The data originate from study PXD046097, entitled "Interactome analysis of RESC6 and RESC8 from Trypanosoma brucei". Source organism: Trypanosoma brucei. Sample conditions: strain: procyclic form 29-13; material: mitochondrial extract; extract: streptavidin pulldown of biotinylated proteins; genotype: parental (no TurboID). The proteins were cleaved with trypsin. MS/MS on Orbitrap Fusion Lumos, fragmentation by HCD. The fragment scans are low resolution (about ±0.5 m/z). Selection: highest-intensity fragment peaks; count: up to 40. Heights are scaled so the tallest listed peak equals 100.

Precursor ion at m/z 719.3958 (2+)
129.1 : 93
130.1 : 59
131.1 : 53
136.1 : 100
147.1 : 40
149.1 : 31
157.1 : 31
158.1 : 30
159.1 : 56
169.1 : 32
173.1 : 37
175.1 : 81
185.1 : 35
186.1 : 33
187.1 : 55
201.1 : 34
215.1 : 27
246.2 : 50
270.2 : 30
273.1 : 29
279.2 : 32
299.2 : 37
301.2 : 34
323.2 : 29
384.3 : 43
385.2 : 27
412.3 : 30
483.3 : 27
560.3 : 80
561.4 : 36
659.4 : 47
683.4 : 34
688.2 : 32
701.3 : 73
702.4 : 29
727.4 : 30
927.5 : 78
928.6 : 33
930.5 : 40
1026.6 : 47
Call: AGLGLVAESSALGHR [0.99]
PTMs: none
Explained intensity: 30%
Bond coverage: 6 of 14
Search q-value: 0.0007
Species: Trypanosoma brucei
Peak labels:
129.1 : 93 [b2]
130.1 : 59 [?]
131.1 : 53 [?]
136.1 : 100 [?]
147.1 : 40 [?]
149.1 : 31 [?]
157.1 : 31 [y1-H2O]
158.1 : 30 [?]
159.1 : 56 [?]
169.1 : 32 [?]
173.1 : 37 [?]
175.1 : 81 [y1]
185.1 : 35 [?]
186.1 : 33 [?]
187.1 : 55 [?]
201.1 : 34 [?]
215.1 : 27 [?]
246.2 : 50 [?]
270.2 : 30 [?]
273.1 : 29 [?]
279.2 : 32 [?]
299.2 : 37 [b4]
301.2 : 34 [?]
323.2 : 29 [?]
384.3 : 43 [a5]
385.2 : 27 [?]
412.3 : 30 [b5]
483.3 : 27 [a6]
560.3 : 80 [?]
561.4 : 36 [?]
659.4 : 47 [?]
683.4 : 34 [?]
688.2 : 32 [?]
701.3 : 73 [?]
702.4 : 29 [?]
727.4 : 30 [y7]
927.5 : 78 [y9]
928.6 : 33 [y9 isotope]
930.5 : 40 [?]
1026.6 : 47 [y10]